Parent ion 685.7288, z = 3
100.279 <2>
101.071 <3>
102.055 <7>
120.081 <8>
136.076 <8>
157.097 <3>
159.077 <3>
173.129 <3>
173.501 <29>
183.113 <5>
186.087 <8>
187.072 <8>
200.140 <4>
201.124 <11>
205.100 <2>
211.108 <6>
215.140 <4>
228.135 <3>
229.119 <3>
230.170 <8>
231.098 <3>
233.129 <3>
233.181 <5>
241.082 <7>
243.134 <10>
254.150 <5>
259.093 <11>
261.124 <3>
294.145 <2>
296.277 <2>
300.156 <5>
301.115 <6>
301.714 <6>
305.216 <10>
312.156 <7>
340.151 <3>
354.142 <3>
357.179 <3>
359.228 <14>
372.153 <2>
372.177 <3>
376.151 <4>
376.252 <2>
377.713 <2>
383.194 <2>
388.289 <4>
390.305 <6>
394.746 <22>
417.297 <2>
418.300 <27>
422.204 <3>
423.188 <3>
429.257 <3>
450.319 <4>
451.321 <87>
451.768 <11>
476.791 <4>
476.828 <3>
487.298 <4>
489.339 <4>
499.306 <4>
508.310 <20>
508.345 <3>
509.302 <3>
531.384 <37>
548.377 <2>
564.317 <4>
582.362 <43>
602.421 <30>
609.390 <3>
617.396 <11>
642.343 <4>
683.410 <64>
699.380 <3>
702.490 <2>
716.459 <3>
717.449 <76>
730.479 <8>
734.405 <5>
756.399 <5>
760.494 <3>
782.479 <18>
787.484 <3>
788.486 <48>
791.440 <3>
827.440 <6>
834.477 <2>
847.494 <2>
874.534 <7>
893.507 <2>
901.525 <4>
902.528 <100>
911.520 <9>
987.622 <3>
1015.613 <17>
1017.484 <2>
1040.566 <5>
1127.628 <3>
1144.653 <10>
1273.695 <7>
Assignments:
* 451.321 = y1 +K[+304.2071]
* 582.362 = y2 +M
* 683.410 = y3 +T
* 782.479 = y4 +V
* 911.520 = y5 +E
* 1040.566 = y6 +E
* 418.300 = b1 +[+304.2071]-L
* 531.384 = b2 +L
* 602.421 = b3 +A
* 717.449 = b4 +D
* 788.486 = b5 +A
* 902.528 = b6 +N
* 1015.613 = b7 +L
* 1144.653 = b8 +E
* 1273.695 = b9 +E
* 893.507 = y5-18
* 1127.628 = b8-17
* 390.305 = a1
* 760.494 = a5
* 874.534 = a6
* 987.622 = a7
* 159.077 = internal-AD-28
* 173.129 = internal-VT-28
* 183.113 = internal-VT-18
* 186.087 = internal-AN
* 187.072 = internal-AD
* 200.140 = internal-NL-28
* 201.124 = internal-VT
* 211.108 = internal-EV-18
* 215.140 = internal-LE-28
* 228.135 = internal-NL
* 229.119 = internal-EV
* 231.098 = internal-EE-28
* 241.082 = internal-EE-18
* 243.134 = internal-LE
* 259.093 = internal-EE
* 300.156 = internal-LAD
* 301.115 = internal-DAN
* 357.179 = internal-NLE
* 372.153 = internal-ADAN
* 372.177 = internal-LEE
* 102.055 = imm. E
* 305.216 = intact tag
Proposed peptide: [+304.2071]-LLADANLEEVTMK[+304.2071]
Probability: 0.99
Modified residues: a TMTpro tag on the N-terminus and a TMTpro tag on K13 | Molecular formula: C78[13C]14H157N17[15N]4O28S | Monoisotopic mass: 2054.1579 Da | Matched intensity: 71% | Cleavages seen: 12 of 12 | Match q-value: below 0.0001 | Neutral mass: 2054.165 Da | Order not fixed by the main ion series: none

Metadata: This one is from Mus musculus. Digested with trypsin. Instrument = Orbitrap Fusion; fragmentation = HCD.